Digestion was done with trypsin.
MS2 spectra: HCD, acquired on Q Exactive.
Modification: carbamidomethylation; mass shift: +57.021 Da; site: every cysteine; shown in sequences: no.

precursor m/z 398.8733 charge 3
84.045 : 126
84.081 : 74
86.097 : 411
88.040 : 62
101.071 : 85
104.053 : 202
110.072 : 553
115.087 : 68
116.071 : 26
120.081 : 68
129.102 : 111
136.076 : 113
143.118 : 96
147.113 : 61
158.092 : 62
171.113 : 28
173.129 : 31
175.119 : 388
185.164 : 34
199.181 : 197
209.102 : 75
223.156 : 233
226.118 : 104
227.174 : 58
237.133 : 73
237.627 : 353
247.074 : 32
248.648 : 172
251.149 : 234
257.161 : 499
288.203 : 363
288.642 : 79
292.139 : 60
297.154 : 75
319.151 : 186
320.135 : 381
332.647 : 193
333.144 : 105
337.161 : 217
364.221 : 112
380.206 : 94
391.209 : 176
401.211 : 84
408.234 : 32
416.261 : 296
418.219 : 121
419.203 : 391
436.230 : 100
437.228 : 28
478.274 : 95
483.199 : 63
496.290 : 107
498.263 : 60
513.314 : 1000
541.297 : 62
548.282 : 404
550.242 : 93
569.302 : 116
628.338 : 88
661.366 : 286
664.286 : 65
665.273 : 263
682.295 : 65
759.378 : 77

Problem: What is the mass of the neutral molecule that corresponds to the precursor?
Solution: Result 1193.598 Da; calc: (m/z − 1.00728) × 3.

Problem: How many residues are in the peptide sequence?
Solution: A total of 10 residues.

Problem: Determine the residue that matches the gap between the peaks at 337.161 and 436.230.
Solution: Spacing 99.069 -> valine (V), residue mass 99.068.

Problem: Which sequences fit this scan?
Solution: QAHVMDPQLR
P(correct): 99%

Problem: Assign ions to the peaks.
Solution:
immonium Q-NH3 84.045
immonium L/I 86.097
immonium D 88.040
a1 101.071
immonium M 104.053
immonium H 110.072
y1-NH3 158.092
y1 175.119
AH internal 209.102
PQ internal 226.118
HV internal 237.133
MD internal 247.074
y4-NH3^2 248.648
y4^2 257.161
y2 288.203
b3-H2O 319.151
b3-NH3 320.135
b6-H2O^2 332.647
b3 337.161
a4 408.234
y3 416.261
b4-H2O 418.219
b4-NH3 419.203
b4 436.230
HVMD internal 483.199
y4-NH3 496.290
y8^2 498.263
y4 513.314
b5-NH3 550.242
y5 628.338
b6-H2O 664.286
b6-NH3 665.273
b6 682.295
y6 759.378